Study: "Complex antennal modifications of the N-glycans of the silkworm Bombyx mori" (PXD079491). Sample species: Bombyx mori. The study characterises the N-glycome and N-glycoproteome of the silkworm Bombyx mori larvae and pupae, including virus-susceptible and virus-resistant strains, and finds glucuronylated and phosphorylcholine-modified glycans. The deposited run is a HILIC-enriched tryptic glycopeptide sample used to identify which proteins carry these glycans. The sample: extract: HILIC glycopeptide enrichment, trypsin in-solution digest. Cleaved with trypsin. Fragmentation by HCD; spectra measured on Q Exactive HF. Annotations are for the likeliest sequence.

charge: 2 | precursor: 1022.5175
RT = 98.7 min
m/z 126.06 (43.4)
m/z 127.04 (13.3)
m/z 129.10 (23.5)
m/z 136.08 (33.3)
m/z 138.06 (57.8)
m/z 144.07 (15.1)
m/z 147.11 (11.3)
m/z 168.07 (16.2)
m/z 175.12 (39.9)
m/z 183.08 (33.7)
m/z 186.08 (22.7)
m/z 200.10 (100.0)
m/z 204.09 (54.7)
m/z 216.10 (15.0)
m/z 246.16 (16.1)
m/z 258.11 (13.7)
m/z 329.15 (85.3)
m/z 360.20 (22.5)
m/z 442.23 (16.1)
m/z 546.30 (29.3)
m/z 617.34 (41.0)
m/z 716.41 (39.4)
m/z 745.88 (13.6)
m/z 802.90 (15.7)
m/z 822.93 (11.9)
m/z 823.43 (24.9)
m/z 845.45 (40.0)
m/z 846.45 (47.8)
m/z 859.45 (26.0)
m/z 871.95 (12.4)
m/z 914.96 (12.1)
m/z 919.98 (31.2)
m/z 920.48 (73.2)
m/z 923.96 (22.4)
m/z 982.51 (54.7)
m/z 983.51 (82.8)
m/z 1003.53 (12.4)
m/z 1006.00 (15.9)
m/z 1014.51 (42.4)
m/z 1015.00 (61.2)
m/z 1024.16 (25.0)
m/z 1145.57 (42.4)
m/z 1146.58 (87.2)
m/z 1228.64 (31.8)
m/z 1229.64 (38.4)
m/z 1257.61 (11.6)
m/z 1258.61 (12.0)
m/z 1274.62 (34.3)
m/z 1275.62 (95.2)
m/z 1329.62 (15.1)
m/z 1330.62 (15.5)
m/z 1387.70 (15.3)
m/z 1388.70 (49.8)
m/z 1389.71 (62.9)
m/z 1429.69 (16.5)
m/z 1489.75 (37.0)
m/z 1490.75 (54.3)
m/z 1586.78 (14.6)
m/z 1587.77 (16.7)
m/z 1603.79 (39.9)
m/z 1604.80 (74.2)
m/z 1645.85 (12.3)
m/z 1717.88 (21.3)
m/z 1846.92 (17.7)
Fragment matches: 175.12 = y_1, 246.16 = y_2, 360.20 = y_3, 546.30 = y_5, 617.34 = y_6, 716.41 = y_7, 845.45 = y_8, 982.51 = y_9, 1145.57 = y_10, 1274.62 = y_11, 1387.70 = y_12, 200.10 = b_2, 329.15 = b_3, 442.23 = b_4, 183.08 = b_2-17, 136.08 = Imm-Y
Proposed peptides:
  AQELNTLEYHEVASVNAR (0.99)
Elemental formula: C87H138N26O31; Share of listed intensity explained: 29%; Backbone bonds with an ion: 14 of 17; Measured neutral mass: 2043.020 Da; Termini: one end was not made by the enzyme